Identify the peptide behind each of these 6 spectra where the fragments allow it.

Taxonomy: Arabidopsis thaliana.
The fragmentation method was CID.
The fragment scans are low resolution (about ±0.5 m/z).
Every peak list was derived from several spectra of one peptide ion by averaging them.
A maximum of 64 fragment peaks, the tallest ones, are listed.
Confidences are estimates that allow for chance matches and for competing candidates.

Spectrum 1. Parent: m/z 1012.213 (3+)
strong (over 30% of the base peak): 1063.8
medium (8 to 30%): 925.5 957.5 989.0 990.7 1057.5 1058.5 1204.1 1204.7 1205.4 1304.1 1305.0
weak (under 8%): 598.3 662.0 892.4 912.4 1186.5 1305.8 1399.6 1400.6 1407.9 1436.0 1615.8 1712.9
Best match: [iTRAQ8plex]-IK[iTRAQ8plex]DEDIVTLVDQFPGQSIDFF (prob. 90%)
Annotation: 1057.5: y9; 1204.1: b16^2+; 1304.1: b18^2+; 1058.5: y9 isotope; 925.5: b11^2+; 662.0: b6^2+; 1399.6: y12; 1400.6: y12 isotope; 892.4: y8-H2O; 1712.9: y15

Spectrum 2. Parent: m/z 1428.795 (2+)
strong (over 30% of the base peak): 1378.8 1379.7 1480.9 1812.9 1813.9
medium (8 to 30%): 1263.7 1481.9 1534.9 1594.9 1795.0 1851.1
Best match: [iTRAQ8plex]-AFVGNTIGQANGVYDK[iTRAQ8plex]PLDLR (prob. 60%)
Annotation: 1795.0: b15-NH3; 1263.7: b10

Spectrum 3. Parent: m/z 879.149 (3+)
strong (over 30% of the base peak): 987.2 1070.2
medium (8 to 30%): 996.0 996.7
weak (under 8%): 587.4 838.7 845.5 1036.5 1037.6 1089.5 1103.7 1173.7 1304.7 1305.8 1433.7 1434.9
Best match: [iTRAQ8plex]-SIQALEGVAMELEDSLFPLLR (prob. 90%)
Annotation: 987.2: b16-H2O^2+; 996.0: b16^2+; 838.7: b13^2+; 1173.7: b9; 1433.7: b11; 1304.7: b10; 1434.9: b11 isotope; 1089.5: y9; 1305.8: b10 isotope

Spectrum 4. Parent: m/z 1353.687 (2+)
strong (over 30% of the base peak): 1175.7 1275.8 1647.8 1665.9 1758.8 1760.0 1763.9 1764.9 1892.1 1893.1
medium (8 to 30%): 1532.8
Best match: [iTRAQ8plex]-DTLGQEINVTC[Carbamidomethyl]EVQ[Deamidated]QLLGNNR (prob. 15%) or [iTRAQ8plex]-DTLGQEINVTC[Carbamidomethyl]EVQQLLGNN[Deamidated]R (prob. 15%) or [iTRAQ8plex]-DTLGQEINVTC[Carbamidomethyl]EVQQLLGN[Deamidated]NR (prob. 10%) or [iTRAQ8plex]-DTLGQEIN[Deamidated]VTC[Carbamidomethyl]EVQQLLGNNR (prob. 10%)
The peaks do not settle the modification site.
Annotation for the leading candidate: 1763.9: b13; 1758.8: y15; 1175.7: b8; 1764.9: b13 isotope; 1760.0: y15 isotope; 1647.8: b12-NH3

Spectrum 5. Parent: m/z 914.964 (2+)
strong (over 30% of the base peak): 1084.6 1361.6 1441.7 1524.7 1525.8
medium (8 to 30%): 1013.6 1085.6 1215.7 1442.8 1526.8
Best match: [iTRAQ8plex]-YFMPGLSPEDAAAR (prob. 60%)
Annotation: 1361.6: y13; 1441.7: b10; 1442.8: b10 isotope; 1013.6: b6

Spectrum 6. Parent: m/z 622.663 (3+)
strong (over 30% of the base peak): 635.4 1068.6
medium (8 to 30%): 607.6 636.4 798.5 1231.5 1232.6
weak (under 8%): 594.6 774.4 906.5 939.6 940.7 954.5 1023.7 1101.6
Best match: [iTRAQ8plex]-DEEINYYPSK[iTRAQ8plex] (prob. 90%)
Annotation: 635.4: y3; 1068.6: b6; 1231.5: b7; 636.4: y3 isotope; 798.5: y4; 1232.6: b7 isotope; 607.6: b7-H2O^2+; 774.4: b4-NH3